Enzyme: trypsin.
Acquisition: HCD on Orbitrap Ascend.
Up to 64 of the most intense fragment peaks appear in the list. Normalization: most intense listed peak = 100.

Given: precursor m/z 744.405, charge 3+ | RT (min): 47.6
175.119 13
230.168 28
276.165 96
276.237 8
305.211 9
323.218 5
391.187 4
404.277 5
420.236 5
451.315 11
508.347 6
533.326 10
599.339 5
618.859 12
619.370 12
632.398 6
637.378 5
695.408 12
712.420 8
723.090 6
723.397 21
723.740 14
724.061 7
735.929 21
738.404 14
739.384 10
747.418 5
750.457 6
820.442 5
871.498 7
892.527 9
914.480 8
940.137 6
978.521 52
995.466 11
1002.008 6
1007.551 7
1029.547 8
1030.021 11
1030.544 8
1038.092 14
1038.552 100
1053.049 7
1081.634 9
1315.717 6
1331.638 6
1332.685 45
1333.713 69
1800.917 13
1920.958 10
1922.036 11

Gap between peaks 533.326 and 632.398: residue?
gap=99.072; residue=valine (V); residue mass=99.068

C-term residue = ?
R = arginine.

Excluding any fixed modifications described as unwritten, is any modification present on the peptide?
Yes: a TMTpro tag on the N-terminus and a TMTpro tag on K5.

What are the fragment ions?
175.119 (y1); 276.165 (y2); 391.187 (y3); 995.466 (y8); 914.480 (y13 2+); 404.277 (b1); 533.326 (b2); 632.398 (b3); 618.859 (b6 2+); 747.418 (b8 2+); 871.498 (b10 2+); 978.521 (b12 2+); 738.404 (p-H2O 3+); 305.211 (intact tag)

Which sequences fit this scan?
(tmtpro)-VEVGK(tmtpro)DQEFTVDTR (99%)

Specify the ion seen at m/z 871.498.
Peak m/z 871.498 -> b10 2+: the first 10 residues (VEVGKDQEFT), charge 2+.

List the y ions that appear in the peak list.
y1, y2, y3, y8 and y13.